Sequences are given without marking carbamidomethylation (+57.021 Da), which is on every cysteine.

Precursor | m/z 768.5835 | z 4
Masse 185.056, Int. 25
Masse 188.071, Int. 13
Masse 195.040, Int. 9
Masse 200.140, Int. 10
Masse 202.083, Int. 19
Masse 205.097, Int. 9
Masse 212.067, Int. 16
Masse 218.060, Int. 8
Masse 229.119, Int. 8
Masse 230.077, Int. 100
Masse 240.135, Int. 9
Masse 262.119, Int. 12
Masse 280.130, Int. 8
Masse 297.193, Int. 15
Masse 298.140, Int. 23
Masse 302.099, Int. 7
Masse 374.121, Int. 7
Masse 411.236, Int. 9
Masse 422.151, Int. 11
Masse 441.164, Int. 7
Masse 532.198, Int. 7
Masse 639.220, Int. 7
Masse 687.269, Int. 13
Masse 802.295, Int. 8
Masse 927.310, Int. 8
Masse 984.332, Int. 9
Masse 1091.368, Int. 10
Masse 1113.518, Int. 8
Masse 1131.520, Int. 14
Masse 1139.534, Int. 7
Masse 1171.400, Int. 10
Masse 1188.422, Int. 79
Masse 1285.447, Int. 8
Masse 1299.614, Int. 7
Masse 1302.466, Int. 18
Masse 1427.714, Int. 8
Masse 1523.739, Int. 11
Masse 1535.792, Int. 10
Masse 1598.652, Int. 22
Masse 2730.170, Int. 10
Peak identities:
205.097 y1
262.119 y2
422.151 y3
687.269 y5
802.295 y6
1091.368 y8
1188.422 y9
1302.466 y10
1598.652 y13
230.077 b2
532.198 y4-H2O
1171.400 y9-NH3
1285.447 y10-NH3
212.067 b2-H2O
441.164 b4-NH3
202.083 a2
200.140 internal AK
218.060 internal CG
229.119 internal ID
280.130 internal EPA-H2O
297.193 internal PAK
298.140 internal EPA
302.099 internal DAD
374.121 internal DEE
411.236 internal PAKN
639.220 internal PCEDH
Candidate: DNIDADEEKKSVEPAKNPCEDHQCGW [0.90]
Modifications: only the fixed ones
Formula: C126H191N37O49S2
Theoretical neutral mass: 3070.3033 Da
Error: +0.5 ppm
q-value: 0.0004
From protein: SPARC (ost-1, P34714)
Protein positions: 35-60
Taxon: Caenorhabditis elegans
Order not shown by the fragments: D1-N2, I3-E13, P14-K16, C19-E20, H22-Q23

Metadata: The sample was taken from Caenorhabditis elegans. Sample conditions: strain: syp-4::ha(ie29); gfp::cosa-1(meIs8); genotype: HA-tagged SYP-4, GFP-tagged COSA-1; material: meiotic nuclei from germline; time: young adult (48 hours after L1); medium: peptone-enriched nematode growth medium with E. coli OP50; treatment: bait: anti-HA antibody (SYP-4::HA); extract: anti-HA immunoprecipitation, in-gel digestion. Protease for the digest: chymotrypsin.